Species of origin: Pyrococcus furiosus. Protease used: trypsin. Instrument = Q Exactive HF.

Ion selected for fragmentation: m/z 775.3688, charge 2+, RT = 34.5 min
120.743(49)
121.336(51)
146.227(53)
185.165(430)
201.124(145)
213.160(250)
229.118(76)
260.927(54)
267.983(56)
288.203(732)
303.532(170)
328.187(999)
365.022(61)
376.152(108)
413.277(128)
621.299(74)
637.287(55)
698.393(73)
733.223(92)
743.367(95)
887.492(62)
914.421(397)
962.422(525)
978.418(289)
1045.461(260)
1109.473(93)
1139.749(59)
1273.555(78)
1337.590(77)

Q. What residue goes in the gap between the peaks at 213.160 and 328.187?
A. Measured gap 115.027 versus residue mass 115.027: a match to aspartate (D).

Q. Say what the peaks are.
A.
y2 +LR: 288.203
y5 +SMD: 621.299
y8 +PED: 962.422
y9 +M[+15.9949]: 1109.473
y11 +DI: 1337.590
b2 +IV: 213.160
b3 +D: 328.187
y9-CH4SO: 1045.461
a2: 185.165
p-CH4SO^2+: 743.367
internal DI-CO: 201.124
internal DI: 229.118
internal DIM[+15.9949]: 376.152

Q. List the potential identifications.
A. IVDIM[+15.9949]PEDSMDLR
Est. probability: 0.95
Alternative assignments: none close

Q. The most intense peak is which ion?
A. m/z 328.187 = b3; the first 3 residues (IVD), charge 1+.

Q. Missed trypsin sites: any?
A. Missed cleavages: none.

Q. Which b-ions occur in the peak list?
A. b2 and b3.